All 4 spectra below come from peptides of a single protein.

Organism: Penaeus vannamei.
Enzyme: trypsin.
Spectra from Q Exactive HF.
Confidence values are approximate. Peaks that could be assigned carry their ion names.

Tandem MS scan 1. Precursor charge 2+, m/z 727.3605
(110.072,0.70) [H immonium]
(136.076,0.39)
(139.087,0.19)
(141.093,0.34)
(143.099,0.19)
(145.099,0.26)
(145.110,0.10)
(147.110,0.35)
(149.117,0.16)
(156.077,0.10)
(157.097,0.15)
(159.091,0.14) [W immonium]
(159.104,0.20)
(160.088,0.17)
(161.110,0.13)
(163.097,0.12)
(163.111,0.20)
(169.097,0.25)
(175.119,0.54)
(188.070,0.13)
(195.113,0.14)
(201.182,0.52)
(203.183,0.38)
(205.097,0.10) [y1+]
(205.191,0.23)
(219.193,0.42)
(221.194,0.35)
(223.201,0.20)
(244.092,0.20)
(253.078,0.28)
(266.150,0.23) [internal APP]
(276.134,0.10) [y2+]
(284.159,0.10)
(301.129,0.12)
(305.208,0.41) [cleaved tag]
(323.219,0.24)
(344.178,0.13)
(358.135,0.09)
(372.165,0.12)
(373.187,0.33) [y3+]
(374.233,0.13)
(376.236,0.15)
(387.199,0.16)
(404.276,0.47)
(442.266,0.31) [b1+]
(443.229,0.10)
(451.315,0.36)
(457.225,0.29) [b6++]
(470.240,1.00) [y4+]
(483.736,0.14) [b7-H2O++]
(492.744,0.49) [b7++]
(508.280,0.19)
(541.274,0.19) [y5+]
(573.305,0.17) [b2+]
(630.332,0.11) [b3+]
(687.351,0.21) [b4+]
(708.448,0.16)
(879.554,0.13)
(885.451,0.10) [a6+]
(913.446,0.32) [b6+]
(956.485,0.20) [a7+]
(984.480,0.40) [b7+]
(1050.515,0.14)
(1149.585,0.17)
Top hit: (itraq8)-HMGGPEAPPAW
Conf.: 0.99
Alternatives: none

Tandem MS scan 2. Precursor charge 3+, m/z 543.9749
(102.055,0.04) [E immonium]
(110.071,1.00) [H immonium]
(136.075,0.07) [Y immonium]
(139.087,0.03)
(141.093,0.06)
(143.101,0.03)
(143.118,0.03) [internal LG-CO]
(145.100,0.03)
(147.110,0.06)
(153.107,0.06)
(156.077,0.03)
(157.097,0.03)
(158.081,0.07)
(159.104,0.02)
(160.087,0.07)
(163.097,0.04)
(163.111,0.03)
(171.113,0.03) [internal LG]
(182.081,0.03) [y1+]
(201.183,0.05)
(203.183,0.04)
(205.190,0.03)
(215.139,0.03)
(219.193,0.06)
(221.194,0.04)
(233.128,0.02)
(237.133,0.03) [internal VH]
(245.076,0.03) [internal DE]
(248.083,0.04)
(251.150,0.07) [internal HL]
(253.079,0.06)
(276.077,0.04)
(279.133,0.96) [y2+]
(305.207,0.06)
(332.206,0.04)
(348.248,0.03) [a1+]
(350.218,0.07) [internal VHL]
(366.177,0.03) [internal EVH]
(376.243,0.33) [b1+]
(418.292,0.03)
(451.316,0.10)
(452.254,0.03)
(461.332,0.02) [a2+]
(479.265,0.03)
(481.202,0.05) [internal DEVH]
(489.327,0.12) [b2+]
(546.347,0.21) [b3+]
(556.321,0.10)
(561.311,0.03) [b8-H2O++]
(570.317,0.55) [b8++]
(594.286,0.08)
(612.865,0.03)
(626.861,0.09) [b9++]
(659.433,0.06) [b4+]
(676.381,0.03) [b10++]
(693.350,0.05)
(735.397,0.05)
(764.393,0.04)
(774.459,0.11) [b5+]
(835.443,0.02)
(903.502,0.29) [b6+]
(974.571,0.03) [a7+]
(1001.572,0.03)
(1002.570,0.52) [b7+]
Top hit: (itraq8)-ALGLDEVHLVPY
Conf.: 0.99
Alternatives: none

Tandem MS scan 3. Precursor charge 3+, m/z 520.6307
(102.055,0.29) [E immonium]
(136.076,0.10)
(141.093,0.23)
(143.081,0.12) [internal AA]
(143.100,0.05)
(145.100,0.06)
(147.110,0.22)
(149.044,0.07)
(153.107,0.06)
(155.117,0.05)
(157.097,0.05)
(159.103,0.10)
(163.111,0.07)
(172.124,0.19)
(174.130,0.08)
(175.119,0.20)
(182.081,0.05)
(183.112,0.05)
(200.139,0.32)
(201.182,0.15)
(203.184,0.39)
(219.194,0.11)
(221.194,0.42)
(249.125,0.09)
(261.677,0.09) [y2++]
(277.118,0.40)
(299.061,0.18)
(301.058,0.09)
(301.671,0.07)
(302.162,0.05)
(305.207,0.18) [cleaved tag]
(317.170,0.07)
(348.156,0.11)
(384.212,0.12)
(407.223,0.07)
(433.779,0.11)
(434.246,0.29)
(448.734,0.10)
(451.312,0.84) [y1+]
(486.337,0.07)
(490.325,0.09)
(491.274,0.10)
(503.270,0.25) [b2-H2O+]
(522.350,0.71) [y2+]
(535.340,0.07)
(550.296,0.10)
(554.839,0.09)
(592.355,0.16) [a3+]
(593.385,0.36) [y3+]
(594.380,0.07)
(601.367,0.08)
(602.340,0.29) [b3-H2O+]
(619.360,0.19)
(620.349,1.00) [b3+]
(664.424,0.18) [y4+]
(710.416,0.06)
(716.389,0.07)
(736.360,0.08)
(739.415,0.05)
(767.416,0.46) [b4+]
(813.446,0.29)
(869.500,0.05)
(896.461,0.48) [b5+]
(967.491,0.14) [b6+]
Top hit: (itraq8)-DTVFEAAAK(itraq8)
Conf.: 0.99
Alternatives: none

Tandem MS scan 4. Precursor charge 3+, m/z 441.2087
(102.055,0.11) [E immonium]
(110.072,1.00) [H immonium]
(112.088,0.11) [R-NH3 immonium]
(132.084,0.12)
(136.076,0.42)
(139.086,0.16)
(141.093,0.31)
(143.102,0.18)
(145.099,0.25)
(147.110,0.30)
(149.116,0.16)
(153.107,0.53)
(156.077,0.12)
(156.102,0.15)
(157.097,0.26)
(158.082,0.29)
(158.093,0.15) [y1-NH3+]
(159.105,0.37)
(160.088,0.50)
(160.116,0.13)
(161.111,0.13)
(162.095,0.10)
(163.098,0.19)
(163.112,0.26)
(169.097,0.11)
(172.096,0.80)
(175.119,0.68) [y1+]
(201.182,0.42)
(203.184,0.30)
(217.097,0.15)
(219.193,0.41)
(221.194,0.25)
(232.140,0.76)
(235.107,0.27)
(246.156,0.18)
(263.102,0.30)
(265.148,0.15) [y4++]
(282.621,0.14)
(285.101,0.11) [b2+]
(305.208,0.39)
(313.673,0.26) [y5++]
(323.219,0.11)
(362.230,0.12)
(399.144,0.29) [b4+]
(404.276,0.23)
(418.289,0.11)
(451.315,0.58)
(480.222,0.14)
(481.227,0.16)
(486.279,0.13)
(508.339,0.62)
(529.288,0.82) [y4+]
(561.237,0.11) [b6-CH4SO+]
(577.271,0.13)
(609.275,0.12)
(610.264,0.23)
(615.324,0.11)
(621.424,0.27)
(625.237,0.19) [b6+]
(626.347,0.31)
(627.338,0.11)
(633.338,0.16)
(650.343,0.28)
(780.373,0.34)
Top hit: HM(ox)GGPEAPPAWR
Conf.: 0.90
Alternatives: H(ox)MGGPEAPPAWR 0.05
The site of the modification is ambiguous.

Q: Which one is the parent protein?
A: Aminopeptidase NAALADL1 (C7M84_003070, A0A423TP75).

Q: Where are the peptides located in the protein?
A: ALGLDEVHLVPY (83-94), HMGGPEAPPAW (287-297), HMGGPEAPPAWR (287-298), DTVFEAAAK (449-457).

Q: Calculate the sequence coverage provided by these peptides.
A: Coverage: 33 of 727 residues, 5%.